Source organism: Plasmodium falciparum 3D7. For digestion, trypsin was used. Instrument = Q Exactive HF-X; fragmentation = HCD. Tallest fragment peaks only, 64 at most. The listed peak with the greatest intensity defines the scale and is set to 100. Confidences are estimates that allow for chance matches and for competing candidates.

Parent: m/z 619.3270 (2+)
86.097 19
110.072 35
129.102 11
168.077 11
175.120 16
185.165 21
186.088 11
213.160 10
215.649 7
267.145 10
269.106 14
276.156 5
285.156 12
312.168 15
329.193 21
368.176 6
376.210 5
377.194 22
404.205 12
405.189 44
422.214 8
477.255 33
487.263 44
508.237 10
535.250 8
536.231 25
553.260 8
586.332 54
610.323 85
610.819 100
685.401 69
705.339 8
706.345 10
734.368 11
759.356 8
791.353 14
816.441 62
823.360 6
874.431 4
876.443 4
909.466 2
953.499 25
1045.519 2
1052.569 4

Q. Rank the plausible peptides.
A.
  QGVHMVVGTPGR (0.99)

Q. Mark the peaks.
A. 610.819 [p-NH3++]; 610.323 [p-H2O++]; 685.401 [y7]; 816.441 [y8]; 586.332 [y6]; 487.263 [y5]; 405.189 [b4-NH3]; 110.072 [imm. H]; 477.255 [y9++]; 536.231 [b5-NH3]; 953.499 [y9]; 329.193 [y3]; 175.120 [y1]; 312.168 [y3-NH3]; 269.106 [HM internal]; 404.205 [b4-H2O]; 285.156 [b3]; 734.368 [b7-NH3]; 168.077 [b2-H2O]; 186.088 [b2]; 267.145 [b3-H2O]; 422.214 [b4]; 553.260 [b5]; 535.250 [b5-H2O]; 368.176 [VHM internal]; 1052.569 [y10]; 1045.519 [b11-H2O]; 909.466 [b9]

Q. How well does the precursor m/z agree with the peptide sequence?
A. That is an error of -0.2 ppm, since the calculated m/z is 619.3271.

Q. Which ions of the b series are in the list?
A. b2, b3, b4, b5 and b9.

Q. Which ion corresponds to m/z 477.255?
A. The identity of the m/z 477.255 peak is y9++: the last 9 residues (HMVVGTPGR), charge 2+.